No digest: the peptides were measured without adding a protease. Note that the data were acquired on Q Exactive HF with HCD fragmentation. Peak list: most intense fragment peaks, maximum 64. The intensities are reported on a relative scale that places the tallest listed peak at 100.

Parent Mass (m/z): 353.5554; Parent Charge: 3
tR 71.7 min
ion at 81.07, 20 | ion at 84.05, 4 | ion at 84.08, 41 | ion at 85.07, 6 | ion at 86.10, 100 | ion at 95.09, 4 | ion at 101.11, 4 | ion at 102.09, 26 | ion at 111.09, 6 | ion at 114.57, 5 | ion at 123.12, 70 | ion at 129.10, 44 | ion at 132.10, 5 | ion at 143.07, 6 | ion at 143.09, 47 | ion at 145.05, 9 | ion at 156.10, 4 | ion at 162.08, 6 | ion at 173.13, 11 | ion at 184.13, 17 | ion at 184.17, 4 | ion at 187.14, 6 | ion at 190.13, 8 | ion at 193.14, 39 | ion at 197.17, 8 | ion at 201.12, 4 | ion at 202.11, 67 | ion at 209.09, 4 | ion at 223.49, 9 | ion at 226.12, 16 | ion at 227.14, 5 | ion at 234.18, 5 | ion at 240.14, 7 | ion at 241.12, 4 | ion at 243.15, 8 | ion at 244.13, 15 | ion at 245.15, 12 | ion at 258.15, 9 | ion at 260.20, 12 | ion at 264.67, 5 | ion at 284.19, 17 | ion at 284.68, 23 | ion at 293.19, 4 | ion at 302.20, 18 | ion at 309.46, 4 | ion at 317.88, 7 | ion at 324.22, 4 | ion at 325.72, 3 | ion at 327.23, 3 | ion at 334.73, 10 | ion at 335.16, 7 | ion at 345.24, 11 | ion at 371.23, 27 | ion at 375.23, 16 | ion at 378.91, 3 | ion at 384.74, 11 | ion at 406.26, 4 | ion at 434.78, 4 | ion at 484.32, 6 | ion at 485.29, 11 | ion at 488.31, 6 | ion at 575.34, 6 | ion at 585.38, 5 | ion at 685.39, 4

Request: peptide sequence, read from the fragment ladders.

For precursor m/z 353.5554 and charge 3+: neutral mass 1057.644 Da.

y series, read from the C-terminus, starting from water plus a proton (19.018):
y1 132.10: +113.08 = L/I
y2 260.20: +128.10 = K
y3 375.23: +115.03 = D
y4 488.31: +113.08 = L/I
y5 575.34: +87.03 = S
Last y ion to MH+: 483.31 = a gap that this step does not resolve

Stepping through the b ions from the N-terminus, beginning from a proton (1.007):
b2 258.15: +257.14 = a gap consistent with E + K, or R + T
b3 371.23: +113.08 = L/I
b4 484.32: +113.09 = L/I

What the steps support is <gap 257.14>LLSLDKL; they leave the rest open. L stands for leucine or isoleucine, which have the same mass.

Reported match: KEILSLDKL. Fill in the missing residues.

- KE: calculated 257.138, observed 257.14
The peptide's calculated mass is 1057.638 Da.

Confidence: 99%
Assigned peaks: 84.05 Imm-E-H2O, 84.08 Imm-K-NH3, 86.10 Imm-L/I, 101.11 a1, 132.10 y1, 240.14 b2-H2O, 241.12 b2-NH3, 258.15 b2, 260.20 y2, 371.23 b3, 375.23 y3, 484.32 b4, 488.31 y4, 575.34 y5